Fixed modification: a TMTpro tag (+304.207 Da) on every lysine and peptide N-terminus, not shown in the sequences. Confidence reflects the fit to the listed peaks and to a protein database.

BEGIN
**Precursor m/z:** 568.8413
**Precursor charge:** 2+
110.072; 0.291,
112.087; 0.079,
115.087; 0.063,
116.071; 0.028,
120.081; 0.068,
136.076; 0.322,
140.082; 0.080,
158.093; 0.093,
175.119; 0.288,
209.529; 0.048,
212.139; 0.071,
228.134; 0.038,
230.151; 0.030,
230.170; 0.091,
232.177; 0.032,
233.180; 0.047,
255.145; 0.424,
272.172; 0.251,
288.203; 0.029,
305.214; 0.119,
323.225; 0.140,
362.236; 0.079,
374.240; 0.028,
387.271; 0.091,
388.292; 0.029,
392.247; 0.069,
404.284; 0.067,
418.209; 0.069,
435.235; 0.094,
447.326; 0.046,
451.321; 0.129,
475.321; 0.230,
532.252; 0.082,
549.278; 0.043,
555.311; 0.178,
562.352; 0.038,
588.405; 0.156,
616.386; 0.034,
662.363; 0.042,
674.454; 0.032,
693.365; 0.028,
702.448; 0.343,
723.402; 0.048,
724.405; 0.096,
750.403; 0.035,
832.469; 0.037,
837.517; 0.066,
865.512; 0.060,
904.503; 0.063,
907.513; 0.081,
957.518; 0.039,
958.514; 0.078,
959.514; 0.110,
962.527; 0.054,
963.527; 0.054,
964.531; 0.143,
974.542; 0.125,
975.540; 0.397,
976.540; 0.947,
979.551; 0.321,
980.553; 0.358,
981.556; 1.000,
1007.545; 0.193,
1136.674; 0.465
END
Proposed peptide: GLLNYPR, very high
Mods: only the fixed ones
Chemical formula: C46[13C]7H86N12[15N]2O13
Precursor error: +0.5 ppm
Explained intensity: 36%
Protein: Malonyl-CoA-acyl carrier protein transacylase, mitochondrial (MCAT, Q8IVS2)
Precursor neutral mass: 1135.668 Da
Peak annotations: 112.087 -> imm. R-NH3 | 136.076 -> imm. Y | 158.093 -> y1-NH3 | 175.119 -> y1 | 255.145 -> y2-NH3 | 272.172 -> y2 | 305.214 -> cleaved tag | 362.236 -> b1 | 418.209 -> y3-NH3 | 435.235 -> y3 | 447.326 -> a2 | 475.321 -> b2 | 532.252 -> y4-NH3 | 549.278 -> y4 | 588.405 -> b3 | 662.363 -> y5 | 674.454 -> a4 | 702.448 -> b4 | 837.517 -> a5 | 865.512 -> b5 | 1136.674 -> p

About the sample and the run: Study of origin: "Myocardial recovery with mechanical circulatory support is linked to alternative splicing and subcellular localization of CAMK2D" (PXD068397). The sample analysed here came from Homo sapiens. Proteins were digested with trypsin. Acquisition instrument: Q Exactive HF-X. The peak lists were processed by MaxQuant, which moves fragments of known charge to their 1+ m/z.